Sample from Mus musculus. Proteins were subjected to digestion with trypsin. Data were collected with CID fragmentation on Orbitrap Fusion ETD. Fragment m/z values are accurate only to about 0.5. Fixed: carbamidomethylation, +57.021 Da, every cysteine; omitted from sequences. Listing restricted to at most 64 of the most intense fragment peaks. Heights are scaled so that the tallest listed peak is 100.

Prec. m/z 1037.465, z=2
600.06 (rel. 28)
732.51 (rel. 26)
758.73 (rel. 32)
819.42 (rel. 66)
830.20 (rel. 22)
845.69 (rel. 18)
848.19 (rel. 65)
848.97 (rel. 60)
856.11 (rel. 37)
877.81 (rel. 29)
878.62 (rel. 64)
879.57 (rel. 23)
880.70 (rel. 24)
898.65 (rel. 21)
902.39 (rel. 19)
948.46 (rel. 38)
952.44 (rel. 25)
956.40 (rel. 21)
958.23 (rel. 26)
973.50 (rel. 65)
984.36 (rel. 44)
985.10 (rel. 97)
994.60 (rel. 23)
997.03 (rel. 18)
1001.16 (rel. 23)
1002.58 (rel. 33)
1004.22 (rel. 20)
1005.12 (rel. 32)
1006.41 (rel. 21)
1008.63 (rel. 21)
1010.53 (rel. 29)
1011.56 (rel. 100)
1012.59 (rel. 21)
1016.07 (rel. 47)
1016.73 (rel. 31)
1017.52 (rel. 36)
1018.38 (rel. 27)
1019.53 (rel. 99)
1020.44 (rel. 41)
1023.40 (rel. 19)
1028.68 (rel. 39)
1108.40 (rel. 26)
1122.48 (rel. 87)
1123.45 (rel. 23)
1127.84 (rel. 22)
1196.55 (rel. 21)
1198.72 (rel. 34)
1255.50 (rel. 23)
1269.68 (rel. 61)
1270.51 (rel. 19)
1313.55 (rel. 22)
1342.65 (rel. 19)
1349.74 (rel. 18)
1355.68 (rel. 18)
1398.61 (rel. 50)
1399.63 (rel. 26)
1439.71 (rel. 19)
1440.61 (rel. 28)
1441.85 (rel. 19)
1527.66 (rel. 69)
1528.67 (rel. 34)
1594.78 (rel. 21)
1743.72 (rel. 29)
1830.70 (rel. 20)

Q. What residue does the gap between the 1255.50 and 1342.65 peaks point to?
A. The match is serine (S): gap 87.15, residue mass 87.03.

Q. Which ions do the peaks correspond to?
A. y7 at 732.51; y8 +S at 819.42; y9 +E at 948.46; y11 +SS at 1122.48; y12 +F at 1269.68; y13 +E at 1398.61; y14 +E at 1527.66; b8 at 952.44; b11 +SSE at 1255.50; b12 +S at 1342.65; b16 at 1743.72; b17 +S at 1830.70; parent-H2O++ at 1028.68; y11 isotope at 1123.45; y12 isotope at 1270.51; y13 isotope at 1399.63; y14 isotope at 1528.67

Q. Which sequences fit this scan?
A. {"FSQAIEEFSSESSEANSPK": "confident"}

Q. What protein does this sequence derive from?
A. Seminal vesicle secretory protein 6 (Svs6, Q64356), residues 28 to 46.

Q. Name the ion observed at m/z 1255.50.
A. m/z 1255.50 is assigned as b11, that is, the first 11 residues (FSQAIEEFSSE), charge 1+.